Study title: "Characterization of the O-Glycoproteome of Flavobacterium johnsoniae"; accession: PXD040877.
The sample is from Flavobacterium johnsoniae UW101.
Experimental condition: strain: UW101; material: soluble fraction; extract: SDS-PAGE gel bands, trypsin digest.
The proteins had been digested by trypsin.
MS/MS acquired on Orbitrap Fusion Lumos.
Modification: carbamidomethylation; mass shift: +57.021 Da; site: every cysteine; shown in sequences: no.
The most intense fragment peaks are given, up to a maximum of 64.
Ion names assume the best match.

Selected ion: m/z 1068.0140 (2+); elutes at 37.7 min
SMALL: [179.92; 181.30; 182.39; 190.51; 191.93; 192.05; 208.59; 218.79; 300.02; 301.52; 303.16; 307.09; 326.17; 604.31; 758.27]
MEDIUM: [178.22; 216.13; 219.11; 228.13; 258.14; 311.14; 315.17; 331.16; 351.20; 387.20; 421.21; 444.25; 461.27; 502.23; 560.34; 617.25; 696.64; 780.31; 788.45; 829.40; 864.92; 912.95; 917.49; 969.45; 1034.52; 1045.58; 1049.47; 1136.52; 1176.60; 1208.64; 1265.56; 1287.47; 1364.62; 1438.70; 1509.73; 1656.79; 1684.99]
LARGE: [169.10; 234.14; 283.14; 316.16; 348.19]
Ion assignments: 283.14 (a2); 348.19 (y3); 169.10 (int PA); 316.16 (int FPA); 234.14 (y2); 461.27 (y4); 912.95 (y16²⁺); 502.23 (int PAFAD); 560.34 (y5); 1509.73 (y13); 1208.64 (y10); 617.25 (int PAFADD); 788.45 (y7); 1045.58 (y9); 917.49 (y8); 311.14 (b2); 258.14 (int KE); 1438.70 (y12); 315.17 (int LNS); 219.11 (int AF); 331.16 (y3-NH3); 387.20 (int PAFA); 228.13 (int LN); 216.13 (y2-H2O); 421.21 (int YKE); 444.25 (y4-NH3)
Matches:
#1 YFPAFADDYKEVEVLNSK (0.99)
Formula: C100H143N21O31 | Matched intensity: 66% | Bond coverage: 11 of 17 | Measured neutral mass: 2134.013 Da | Residues whose order the peaks leave open: Y1-F2, P3-F5, V12-E13, S17-K18